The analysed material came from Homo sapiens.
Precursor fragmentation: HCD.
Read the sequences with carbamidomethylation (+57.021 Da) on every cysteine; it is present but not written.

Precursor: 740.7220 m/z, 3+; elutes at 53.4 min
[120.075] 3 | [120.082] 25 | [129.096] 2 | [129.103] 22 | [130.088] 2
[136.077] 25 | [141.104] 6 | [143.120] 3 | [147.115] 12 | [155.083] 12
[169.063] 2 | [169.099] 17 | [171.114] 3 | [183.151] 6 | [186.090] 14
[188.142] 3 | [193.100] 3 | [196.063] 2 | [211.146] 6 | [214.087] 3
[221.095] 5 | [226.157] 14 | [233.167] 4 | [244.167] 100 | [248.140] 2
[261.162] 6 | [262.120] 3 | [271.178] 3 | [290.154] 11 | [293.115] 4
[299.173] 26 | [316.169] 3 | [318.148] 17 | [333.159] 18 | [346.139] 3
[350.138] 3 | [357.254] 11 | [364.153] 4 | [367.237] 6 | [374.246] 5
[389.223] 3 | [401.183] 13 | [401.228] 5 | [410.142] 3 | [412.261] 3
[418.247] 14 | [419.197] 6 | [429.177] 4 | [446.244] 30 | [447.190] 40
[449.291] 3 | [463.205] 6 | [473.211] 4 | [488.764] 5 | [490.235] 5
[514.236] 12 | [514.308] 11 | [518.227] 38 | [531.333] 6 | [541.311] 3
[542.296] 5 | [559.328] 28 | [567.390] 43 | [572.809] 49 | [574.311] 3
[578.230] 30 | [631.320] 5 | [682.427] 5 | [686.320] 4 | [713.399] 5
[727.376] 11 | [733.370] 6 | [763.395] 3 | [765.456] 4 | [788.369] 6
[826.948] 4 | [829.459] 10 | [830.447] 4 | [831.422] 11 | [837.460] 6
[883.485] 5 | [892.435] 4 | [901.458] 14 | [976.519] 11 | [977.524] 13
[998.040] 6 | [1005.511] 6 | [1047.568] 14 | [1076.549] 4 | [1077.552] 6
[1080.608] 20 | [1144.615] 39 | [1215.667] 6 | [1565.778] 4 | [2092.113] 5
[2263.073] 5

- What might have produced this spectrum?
  IGQFLPGYEAPAFM(+15.99)DPLLPK - 0.99

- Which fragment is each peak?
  [(244.167, "y2"), (572.809, "y10++"), (567.390, "y5"), (447.190, "internal-PGYE"), (1144.615, "y10"), (518.227, "internal-PGYEA"), (578.230, "internal-PAFM(+15.99)D"), (446.244, "b4"), (559.328, "b5"), (299.173, "b3"), (136.077, "imm(Y)"), (120.082, "imm(F)"), (129.103, "y1-H2O"), (333.159, "internal-GQF"), (169.099, "internal-AP"), (318.148, "internal-PGY"), (186.090, "internal-GQ"), (418.247, "a4"), (1047.568, "y9"), (226.157, "y2-H2O"), (977.524, "y8 isotope"), (147.115, "y1"), (155.083, "internal-PG"), (357.254, "y3"), (976.519, "y8"), (831.422, "y15++"), (829.459, "y7"), (261.162, "internal-FL"), (141.104, "internal-AP-CO"), (211.146, "internal-LP"), (1005.511, "b9"), (531.333, "a5"), (463.205, "internal-PAFM(+15.99)"), (183.151, "internal-LP-CO"), (221.095, "internal-GY"), (713.399, "b7"), (542.296, "b5-NH3"), (488.764, "y8++"), (473.211, "internal-M(+15.99)DPL"), (233.167, "internal-FL-CO"), (765.456, "y7-CH4SO"), (1076.549, "b10"), (293.115, "internal-YE"), (364.153, "internal-YEA"), (316.169, "internal-PAF"), (271.178, "a3"), (171.114, "b2"), (410.142, "internal-FM(+15.99)D"), (193.100, "internal-GY-CO"), (389.223, "internal-QFL"), (350.138, "internal-GYE"), (143.120, "a2"), (130.088, "y1-NH3")]

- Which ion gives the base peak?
  The annotation at m/z 244.167 is y2, which stands for the last 2 residues (PK), charge 1+.

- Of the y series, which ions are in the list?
  y1, y2, y3, y5, y7, y8, y9, y10 and y15.